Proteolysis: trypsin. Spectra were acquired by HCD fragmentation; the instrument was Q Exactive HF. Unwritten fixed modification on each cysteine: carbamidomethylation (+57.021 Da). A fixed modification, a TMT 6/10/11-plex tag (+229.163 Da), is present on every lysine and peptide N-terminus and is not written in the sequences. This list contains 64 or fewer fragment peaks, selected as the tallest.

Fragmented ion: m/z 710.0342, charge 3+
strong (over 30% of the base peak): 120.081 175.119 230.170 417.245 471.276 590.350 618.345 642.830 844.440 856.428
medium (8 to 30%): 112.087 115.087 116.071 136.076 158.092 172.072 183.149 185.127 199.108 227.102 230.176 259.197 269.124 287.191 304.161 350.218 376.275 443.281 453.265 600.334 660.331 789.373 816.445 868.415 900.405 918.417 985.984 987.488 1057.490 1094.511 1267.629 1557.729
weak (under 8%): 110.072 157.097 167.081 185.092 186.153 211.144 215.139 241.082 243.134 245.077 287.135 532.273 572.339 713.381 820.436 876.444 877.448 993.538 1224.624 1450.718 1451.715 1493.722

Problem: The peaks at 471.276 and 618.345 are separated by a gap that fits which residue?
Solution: Between the peaks lies a gap of 147.069, matching phenylalanine (F), for which the residue mass is 147.068.

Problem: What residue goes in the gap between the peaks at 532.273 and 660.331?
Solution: Gap: 128.058 | Match: glutamine (Q) | Residue mass: 128.059

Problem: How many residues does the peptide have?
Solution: 16 amino acid residues.

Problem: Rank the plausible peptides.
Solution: {"GPSFPEPLREEQDLER": "99%"}

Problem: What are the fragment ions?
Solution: 112.087 (imm(R-17)); 120.081 (imm(F)); 157.097 (PS-28 internal); 158.092 (y1-17); 167.081 (PS-18 internal); 175.119 (y1); 183.149 (PL-28 internal); 185.092 (PS internal); 199.108 (PE-28 internal); 211.144 (PL internal); 215.139 (LE-28 internal); 227.102 (PE internal); 230.170 (cleaved tag); 243.134 (LE internal); 259.197 (a1); 287.135 (y2-17); 287.191 (b1); 304.161 (y2); 417.245 (y3); 443.281 (a3); 453.265 (b3-18); 471.276 (b3); 532.273 (y4); 590.350 (a4); 600.334 (b4-18); 618.345 (b4); 642.830 (y10^2+); 660.331 (y5); 789.373 (y6); 816.445 (a6); 844.440 (b6); 856.428 (b13^2+); 900.405 (y7-18); 918.417 (y7); 1057.490 (y8-17); 1267.629 (y10-17); 1493.722 (y12-17)

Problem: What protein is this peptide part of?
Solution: Uroporphyrinogen decarboxylase (UROD, P06132), residues 105 to 120.